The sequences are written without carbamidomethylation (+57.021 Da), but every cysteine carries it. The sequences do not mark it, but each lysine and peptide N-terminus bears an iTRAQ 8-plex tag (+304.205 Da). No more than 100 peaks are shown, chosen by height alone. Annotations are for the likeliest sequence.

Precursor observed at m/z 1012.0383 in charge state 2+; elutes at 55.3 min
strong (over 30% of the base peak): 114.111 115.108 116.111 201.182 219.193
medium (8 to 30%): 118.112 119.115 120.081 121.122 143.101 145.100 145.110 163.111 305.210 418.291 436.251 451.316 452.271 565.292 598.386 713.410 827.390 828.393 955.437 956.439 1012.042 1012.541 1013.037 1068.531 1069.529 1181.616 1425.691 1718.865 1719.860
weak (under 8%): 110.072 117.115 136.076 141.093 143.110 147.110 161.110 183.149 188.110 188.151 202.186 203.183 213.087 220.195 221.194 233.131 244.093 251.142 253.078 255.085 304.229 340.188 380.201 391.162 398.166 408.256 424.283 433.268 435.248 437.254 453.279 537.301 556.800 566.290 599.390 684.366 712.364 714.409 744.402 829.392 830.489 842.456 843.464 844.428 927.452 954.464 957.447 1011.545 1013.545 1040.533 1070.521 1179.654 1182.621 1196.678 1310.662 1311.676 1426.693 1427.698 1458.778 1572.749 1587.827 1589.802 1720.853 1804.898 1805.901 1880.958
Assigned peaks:
- 451.316: y1
- 598.386: y2
- 713.410: y3
- 842.456: y4
- 1196.678: y7
- 1458.778: y9
- 1587.827: y10
- 436.251: b1
- 565.292: b2
- 712.364: b3
- 827.390: b4
- 955.437: b5
- 1068.531: b6
- 1181.616: b7
- 1310.662: b8
- 1425.691: b9
- 1572.749: b10
- 1179.654: y7-17
- 408.256: a1
- 537.301: a2
- 684.366: a3
- 927.452: a5
- 1040.533: a6
- 1012.042: precursor^2
- 391.162: int FDQ
- 305.210: intact tag
- 114.111: tag reporter
- 115.108: tag reporter
- 116.111: tag reporter
- 117.115: tag reporter
- 118.112: tag reporter
- 119.115: tag reporter
- 121.122: tag reporter
- 437.254: b1 13C
- 566.290: b2 13C
- 599.390: y2 13C
- 714.409: y3 13C
- 828.393: b4 13C
- 829.392: b4 13C2
- 843.464: y4 13C
- 956.439: b5 13C
- 957.447: b5 13C2
- 1012.541: precursor^2 13C
- 1013.037: precursor^2 13C2
- 1013.545: precursor^2 13C3
- 1069.529: b6 13C
- 1182.621: b7 13C
- 1311.676: b8 13C
- 1426.693: b9 13C
- 1427.698: b9 13C2
Peptide call: MEFDQLIEDFK
Posterior probability: 99%
Modifications: only the fixed ones
Molecular formula: C78[13C]14H143N19[15N]2O27S
Monoisotopic mass: 2022.0593 Da
Error: +1.3 ppm
Explained intensity: 68%
Stretches of unproven order: none

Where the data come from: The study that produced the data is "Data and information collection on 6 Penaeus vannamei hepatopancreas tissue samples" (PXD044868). Sample: Penaeus vannamei. Conditions of this sample: material: hepatopancreas; treatment: white spot syndrome virus infection; time: 12 h post infection. Digestion protease: trypsin. For these measurements the instrument was Q Exactive HF.